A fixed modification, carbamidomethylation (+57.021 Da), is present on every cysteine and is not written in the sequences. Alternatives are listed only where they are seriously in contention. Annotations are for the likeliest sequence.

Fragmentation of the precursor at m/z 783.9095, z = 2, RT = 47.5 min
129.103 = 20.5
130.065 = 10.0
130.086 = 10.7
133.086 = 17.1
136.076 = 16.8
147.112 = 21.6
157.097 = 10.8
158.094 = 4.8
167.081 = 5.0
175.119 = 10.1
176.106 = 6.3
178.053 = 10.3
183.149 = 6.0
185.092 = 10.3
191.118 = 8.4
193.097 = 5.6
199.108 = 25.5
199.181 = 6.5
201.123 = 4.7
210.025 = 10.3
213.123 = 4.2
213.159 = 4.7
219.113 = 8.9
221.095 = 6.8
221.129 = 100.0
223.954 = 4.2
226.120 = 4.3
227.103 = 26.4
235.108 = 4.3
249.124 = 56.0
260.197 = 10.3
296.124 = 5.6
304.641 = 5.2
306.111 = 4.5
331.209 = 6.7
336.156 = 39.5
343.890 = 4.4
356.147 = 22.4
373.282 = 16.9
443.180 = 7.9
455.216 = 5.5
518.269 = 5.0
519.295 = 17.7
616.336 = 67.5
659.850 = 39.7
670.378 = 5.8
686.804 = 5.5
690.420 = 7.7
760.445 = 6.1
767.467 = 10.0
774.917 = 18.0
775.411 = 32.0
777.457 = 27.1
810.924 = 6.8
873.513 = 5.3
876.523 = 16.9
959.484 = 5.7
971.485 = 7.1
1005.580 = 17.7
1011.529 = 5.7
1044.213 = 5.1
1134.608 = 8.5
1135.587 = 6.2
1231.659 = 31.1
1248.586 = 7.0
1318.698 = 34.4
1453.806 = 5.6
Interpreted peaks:
- y1, 147.11
- y2, 260.20
- y3, 373.28
- y6, 690.42
- y7, 777.46
- y8, 876.52
- y10, 1134.61
- y11, 1231.66
- y11^2, 616.34
- y12, 1318.70
- y12^2, 659.85
- b2, 249.12
- b3, 336.16
- y1-H2O, 129.10
- y1-NH3, 130.09
- a2, 221.13
- internal SP-CO, 157.10
- internal SP-H2O, 167.08
- internal SP, 185.09
- internal PE-CO, 199.11
- internal VL, 213.16
- internal PE, 227.10
- internal FS, 235.11
- internal SSM, 306.11
- internal PEE, 356.15
- internal SPEE, 443.18
- internal PEEV, 455.22
Interpretation: TFSPEEVSSMVLLK
Posterior probability: 0.99
Modified residues: none
Mass error: +2.1 ppm
Matched intensity: 65%
Backbone bonds with an ion: 9 of 13
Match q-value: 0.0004
Organism: Dictyostelium discoideum
Neutral mass: 1565.804 Da

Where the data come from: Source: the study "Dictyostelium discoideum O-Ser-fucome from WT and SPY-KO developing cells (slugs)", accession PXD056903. The material is from Dictyostelium discoideum. Anti-FOS antibody bead immunoprecipitation from CHAPS lysate, elution with methylfucoside in urea, reduction, alkylation, LysC/trypsin digestion, C18 cleanup; nanoLC 75 min gradient, Q Exactive Plus, stepped HCD, top 20. Peptides were produced with trypsin as the protease. Fragmentation by HCD; spectra measured on Q Exactive Plus.